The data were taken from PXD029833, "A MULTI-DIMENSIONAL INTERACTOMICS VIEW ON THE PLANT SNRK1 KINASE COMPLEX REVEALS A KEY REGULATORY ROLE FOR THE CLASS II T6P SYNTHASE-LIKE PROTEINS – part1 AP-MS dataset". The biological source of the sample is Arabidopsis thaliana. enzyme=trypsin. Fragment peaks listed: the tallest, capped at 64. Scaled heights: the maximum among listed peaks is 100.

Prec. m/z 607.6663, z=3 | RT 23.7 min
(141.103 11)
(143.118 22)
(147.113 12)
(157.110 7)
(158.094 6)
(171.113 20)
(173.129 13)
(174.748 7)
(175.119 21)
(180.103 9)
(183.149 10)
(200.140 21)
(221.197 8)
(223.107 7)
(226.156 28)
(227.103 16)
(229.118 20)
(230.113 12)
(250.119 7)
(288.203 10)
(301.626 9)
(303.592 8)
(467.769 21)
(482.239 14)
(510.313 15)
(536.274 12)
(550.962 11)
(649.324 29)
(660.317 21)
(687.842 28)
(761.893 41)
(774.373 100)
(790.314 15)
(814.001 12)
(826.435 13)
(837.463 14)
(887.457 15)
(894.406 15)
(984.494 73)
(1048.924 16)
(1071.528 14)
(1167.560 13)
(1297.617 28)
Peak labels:
ion	m/z
y(1) +R	175.119
y(2) +I	288.203
y(6)	774.373
y(7) +I	887.457
y(8) +P	984.494
y(9) +S	1071.528
y(9)^2	536.274
y(11) +PE	1297.617
y(11)^2	649.324
y(13)^2 +PK	761.893
y(14)^3 +K	550.962
b(2) +VA	171.113
b(9)^2	467.769
y(1)-H2O	157.110
y(1)-NH3	158.094
b(3)-H2O^2	141.103
a(2)	143.118
int(AK)	200.140
int(KP)	226.156
int(PE)	227.103
ID: VAKPKPESPINENEIR, firm, 99%
Formula: C79H133N23O26
Monoisotopic mass: 1819.9792 Da
Explained intensity: 63%
Cleavages seen: 9 of 15
Neutral mass: 1819.977 Da